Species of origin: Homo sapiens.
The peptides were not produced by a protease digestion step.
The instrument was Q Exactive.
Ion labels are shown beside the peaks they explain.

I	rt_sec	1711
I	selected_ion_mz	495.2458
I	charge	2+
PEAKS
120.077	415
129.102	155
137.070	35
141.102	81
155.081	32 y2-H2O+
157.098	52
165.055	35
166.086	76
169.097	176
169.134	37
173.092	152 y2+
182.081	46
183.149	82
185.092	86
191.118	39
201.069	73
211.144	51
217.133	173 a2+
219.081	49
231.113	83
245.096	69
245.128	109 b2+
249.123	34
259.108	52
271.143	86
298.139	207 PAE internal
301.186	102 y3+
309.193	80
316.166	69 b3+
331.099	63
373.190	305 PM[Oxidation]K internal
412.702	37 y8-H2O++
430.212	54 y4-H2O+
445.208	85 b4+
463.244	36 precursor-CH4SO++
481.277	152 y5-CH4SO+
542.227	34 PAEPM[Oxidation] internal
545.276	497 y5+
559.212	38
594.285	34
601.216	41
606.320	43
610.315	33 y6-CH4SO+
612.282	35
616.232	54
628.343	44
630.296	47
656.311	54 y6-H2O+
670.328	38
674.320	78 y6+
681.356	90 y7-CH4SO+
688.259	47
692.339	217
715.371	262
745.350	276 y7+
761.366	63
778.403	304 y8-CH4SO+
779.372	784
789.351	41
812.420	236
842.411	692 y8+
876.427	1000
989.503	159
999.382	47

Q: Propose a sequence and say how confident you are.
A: FPAEPM[Oxidation]KGP
Confidence: firm, 99%
Lower-ranked matches: none found

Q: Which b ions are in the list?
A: b2, b3 and b4.

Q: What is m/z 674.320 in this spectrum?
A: The signal at m/z 674.320 is annotated y6+: the last 6 residues (EPMKGP), charge 1+.

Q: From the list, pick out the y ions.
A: y2, y3, y5, y6, y7 and y8.